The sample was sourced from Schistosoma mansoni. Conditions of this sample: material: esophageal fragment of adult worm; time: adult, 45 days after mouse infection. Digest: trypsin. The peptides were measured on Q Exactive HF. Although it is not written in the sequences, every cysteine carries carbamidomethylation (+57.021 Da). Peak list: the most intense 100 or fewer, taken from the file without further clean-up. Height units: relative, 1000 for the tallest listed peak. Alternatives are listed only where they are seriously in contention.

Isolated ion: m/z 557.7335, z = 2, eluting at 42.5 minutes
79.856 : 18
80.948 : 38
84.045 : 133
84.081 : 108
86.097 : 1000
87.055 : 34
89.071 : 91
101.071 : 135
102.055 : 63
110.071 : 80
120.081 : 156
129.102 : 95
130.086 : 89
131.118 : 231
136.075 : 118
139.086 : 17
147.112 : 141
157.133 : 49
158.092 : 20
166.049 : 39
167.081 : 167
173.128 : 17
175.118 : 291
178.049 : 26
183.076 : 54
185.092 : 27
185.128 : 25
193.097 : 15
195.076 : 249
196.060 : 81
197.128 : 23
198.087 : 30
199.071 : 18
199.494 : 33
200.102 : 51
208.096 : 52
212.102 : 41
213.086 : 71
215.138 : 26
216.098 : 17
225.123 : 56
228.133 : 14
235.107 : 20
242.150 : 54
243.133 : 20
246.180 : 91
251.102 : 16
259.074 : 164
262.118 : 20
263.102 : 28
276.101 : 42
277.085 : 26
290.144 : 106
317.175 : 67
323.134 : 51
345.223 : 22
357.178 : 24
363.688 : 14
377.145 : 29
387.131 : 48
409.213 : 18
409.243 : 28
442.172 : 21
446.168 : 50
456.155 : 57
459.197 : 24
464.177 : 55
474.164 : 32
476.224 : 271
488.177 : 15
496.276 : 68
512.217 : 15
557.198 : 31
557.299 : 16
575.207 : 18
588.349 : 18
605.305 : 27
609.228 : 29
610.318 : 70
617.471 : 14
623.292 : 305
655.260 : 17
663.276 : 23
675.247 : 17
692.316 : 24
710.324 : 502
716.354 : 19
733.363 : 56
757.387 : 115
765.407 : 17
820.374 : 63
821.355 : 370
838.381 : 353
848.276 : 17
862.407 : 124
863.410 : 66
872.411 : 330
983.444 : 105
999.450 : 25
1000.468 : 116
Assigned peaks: 175.118 y_1, 290.144 y_2, 476.224 y_3, 623.292 y_4, 710.324 y_5, 838.381 y_6, 277.085 b_2, 158.092 y_1-NH3, 459.197 y_3-NH3, 692.316 y_5-H2O, 820.374 y_6-H2O, 821.355 y_6-NH3, 213.086 b_2-CH4SO, 259.074 b_2-H2O, 387.131 b_3-H2O, 474.164 b_4-H2O, 102.055 a_1, 377.145 a_3, 84.045 imm. E-H2O, 101.071 imm. Q, 120.081 imm. F
Putative peptide: EM[Oxidation]QSFWDR (99%)
PTMs: oxidation on M2 | Bonds covered: 6 of 7 | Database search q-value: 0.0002 | Stretches of unproven order: E1-M2
Probable co-eluting peptide: LQDFNSYVK/2 at m/z 557.28, with 147.112 y_1, 242.150 b_2, 246.180 y_2, 357.178 b_3, 409.243 y_3, 496.276 y_4, 610.318 y_5, 757.387 y_6, 872.411 y_7, 1000.468 y_8